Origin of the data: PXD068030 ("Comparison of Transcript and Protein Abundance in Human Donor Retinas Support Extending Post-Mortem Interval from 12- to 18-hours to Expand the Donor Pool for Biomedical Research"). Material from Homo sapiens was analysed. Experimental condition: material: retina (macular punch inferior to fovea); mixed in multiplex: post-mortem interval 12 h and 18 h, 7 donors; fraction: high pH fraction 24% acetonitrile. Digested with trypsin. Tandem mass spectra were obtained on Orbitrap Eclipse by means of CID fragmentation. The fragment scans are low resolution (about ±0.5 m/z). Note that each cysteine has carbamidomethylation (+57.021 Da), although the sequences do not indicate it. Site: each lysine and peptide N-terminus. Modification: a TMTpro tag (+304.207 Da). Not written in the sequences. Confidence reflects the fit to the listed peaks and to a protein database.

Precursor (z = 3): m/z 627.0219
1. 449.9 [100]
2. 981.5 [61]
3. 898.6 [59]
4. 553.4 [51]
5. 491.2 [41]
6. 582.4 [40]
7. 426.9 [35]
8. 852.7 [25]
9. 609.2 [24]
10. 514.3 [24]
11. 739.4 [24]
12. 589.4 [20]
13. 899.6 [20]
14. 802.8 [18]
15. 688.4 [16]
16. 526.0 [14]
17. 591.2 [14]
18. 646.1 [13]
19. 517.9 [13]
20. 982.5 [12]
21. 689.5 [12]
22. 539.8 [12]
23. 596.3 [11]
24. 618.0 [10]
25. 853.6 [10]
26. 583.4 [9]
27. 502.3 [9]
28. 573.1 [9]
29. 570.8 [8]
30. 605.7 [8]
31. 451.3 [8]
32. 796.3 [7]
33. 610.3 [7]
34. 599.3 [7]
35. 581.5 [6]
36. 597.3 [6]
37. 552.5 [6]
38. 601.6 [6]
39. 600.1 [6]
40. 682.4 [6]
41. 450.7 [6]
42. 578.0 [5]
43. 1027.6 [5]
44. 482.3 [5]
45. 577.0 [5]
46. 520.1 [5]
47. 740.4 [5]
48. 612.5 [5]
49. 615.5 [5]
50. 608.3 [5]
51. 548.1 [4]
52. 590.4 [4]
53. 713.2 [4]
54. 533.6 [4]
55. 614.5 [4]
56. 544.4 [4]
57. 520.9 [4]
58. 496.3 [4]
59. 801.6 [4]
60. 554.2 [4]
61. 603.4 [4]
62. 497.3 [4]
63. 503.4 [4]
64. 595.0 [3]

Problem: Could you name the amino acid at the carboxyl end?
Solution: Arginine (R).

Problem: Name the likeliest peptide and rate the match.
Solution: {"EFTGLEPIVSDVIR": "almost certain"}

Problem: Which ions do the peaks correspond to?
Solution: 426.9 = b5++ | 449.9 = y8++ | 502.3 = y4 | 503.4 = y4 isotope | 514.3 = y9++ | 539.8 = b7++ | 553.4 = a2 | 570.8 = y10++ | 581.5 = b2 | 589.4 = y5 | 596.3 = b8++ | 646.1 = b9++ | 682.4 = b3 | 688.4 = y6 | 739.4 = b4 | 740.4 = b4 isotope | 801.6 = y7 | 898.6 = y8 | 899.6 = y8 isotope | 981.5 = b6 | 982.5 = b6 isotope | 1027.6 = y9

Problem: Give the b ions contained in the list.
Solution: b2, b3, b4, b5, b6, b7, b8 and b9.

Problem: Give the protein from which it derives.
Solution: Cochlin (COCH, O43405), residues 526 to 539.

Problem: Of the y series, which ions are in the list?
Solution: y4, y5, y6, y7, y8, y9 and y10.